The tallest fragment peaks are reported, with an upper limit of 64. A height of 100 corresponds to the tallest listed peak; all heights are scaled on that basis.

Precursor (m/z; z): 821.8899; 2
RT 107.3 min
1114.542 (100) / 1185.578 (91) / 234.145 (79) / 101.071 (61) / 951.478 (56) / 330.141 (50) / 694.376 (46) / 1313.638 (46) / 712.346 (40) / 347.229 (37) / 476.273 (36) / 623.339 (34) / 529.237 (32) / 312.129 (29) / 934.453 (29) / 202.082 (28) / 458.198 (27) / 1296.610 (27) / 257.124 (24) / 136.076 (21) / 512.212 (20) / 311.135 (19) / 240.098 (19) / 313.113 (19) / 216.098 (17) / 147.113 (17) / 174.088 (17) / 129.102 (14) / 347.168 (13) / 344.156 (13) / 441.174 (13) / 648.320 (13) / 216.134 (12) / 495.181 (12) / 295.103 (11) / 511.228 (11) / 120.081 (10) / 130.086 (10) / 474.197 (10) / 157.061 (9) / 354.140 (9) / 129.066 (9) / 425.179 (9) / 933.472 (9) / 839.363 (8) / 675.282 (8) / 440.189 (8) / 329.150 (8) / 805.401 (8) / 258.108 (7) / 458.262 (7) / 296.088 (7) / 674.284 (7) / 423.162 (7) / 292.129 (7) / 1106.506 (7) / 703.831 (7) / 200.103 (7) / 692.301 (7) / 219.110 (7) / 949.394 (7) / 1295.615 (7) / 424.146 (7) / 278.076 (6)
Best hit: NSQQAYQEAFEISK 0.99
PTMs: none | Error: +1.1 ppm | Cleavages seen: 11 of 13 | Protein: 14-3-3 protein beta/alpha (YWHAB, P31946) | Neutral mass: 1641.765 Da
Peak annotations: Q immonium = 101.071 | F immonium = 120.081 | y(1)-18 = 129.102 | y(1)-17 = 130.086 | Y immonium = 136.076 | y(1) = 147.113 | a(2) = 174.088 | int. QA = 200.103 | b(2) = 202.082 | int. SQ = 216.098 | y(2)-18 = 216.134 | y(2) = 234.145 | int. QE-18 = 240.098 | int. QQ = 257.124 | int. QE = 258.108 | int. YQ = 292.129 | b(3)-18 = 312.129 | b(3)-17 = 313.113 | b(3) = 330.141 | int. SQQ = 344.156 | y(3) = 347.229 | b(4)-18 = 440.189 | b(4)-17 = 441.174 | b(4) = 458.198 | y(4)-18 = 458.262 | y(4) = 476.273 | b(5)-18 = 511.228 | b(5)-17 = 512.212 | b(5) = 529.237 | y(5) = 623.339 | y(11)-18^2+ = 648.320 | b(6)-18 = 674.284 | b(6) = 692.301 | y(6) = 694.376 | y(12)-18^2+ = 712.346 | y(7)-18 = 805.401 | y(8)-18 = 933.472 | y(8)-17 = 934.453 | b(8) = 949.394 | y(8) = 951.478 | y(9) = 1114.542 | y(10) = 1185.578 | y(11)-17 = 1296.610 | y(11) = 1313.638

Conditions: The sample under study is from Homo sapiens. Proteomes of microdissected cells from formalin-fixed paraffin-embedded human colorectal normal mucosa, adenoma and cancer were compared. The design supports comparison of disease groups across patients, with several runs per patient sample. Sample conditions: material: colorectal tissue, microdissected cells (FFPE); clinical group: cancer. Precursors were fragmented using HCD.